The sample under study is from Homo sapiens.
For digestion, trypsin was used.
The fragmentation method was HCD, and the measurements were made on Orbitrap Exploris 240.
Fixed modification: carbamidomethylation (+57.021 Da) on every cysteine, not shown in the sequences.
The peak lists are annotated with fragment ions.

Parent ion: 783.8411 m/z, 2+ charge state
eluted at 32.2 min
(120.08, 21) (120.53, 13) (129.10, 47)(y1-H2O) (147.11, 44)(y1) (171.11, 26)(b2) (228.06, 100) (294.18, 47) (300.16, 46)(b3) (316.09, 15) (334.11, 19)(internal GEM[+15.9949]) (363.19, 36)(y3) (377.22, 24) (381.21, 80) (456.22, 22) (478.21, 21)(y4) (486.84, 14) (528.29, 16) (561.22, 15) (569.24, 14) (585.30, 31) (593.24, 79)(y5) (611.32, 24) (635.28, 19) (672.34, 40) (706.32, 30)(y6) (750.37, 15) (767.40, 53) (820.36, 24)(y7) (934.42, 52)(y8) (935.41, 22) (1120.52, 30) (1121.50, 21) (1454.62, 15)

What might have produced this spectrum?
1. LGEM[+15.9949]WNNLN[+0.9840]DSEK - fairly high

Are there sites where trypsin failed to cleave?
It has none.

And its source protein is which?
High mobility group protein B3 (HMGB3, O15347), residues 127 to 139.

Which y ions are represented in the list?
y1, y3, y4, y5, y6, y7 and y8.